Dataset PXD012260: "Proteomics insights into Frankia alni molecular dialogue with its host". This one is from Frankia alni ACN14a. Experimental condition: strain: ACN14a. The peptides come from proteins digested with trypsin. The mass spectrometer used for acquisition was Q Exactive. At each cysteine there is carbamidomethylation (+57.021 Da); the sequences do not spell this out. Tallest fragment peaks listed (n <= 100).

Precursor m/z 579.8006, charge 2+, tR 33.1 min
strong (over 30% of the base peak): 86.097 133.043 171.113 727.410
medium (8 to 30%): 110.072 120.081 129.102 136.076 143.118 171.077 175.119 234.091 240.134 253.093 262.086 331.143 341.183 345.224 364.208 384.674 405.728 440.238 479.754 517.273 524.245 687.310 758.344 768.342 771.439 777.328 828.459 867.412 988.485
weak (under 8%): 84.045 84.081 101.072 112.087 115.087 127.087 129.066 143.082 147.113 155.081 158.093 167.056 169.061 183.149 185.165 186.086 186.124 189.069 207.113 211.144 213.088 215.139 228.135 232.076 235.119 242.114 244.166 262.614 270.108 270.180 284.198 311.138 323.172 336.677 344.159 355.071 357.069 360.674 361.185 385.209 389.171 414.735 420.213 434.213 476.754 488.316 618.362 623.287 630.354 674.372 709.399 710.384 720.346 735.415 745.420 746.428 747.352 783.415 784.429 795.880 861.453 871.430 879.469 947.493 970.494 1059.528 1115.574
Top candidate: VACTPIGDGLR, probability 0.99
PTMs: only the fixed ones
Error: +0.3 ppm
Cleavages seen: 8 of 10
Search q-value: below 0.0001
Protein: D-amino acid dehydrogenase small subunit (FRAAL5656, Q0RE25)
Taxon: Frankia alni
Order taken from the database: G7-D8, G9-L10
Peak assignments: 175.119 (y1); 345.224 (y3); 517.273 (y5); 630.354 (y6); 727.410 (y7); 364.208 (y7²⁺); 828.459 (y8); 414.735 (y8²⁺); 988.485 (y9); 1059.528 (y10); 171.113 (b2); 331.143 (b3); 158.093 (y1-NH3); 709.399 (y7-H2O); 710.384 (y7-NH3); 405.728 (y8-H2O²⁺); 143.118 (a2); 183.149 (int PI-CO); 211.144 (int PI); 232.076 (int AC); 234.091 (int CT-CO); 262.086 (int CT); 86.097 (imm L/I); 112.087 (imm R-NH3); 133.043 (imm C(cam))
Probable second peptide in the scan: FPHRDDVIAYYGER, charge 3, m/z 579.95; its peaks: 361.185 (y3); 524.245 (y4); 687.310 (y5); 758.344 (y6); 768.342 (b6); 867.412 (b7); 871.430 (y7); 970.494 (y8)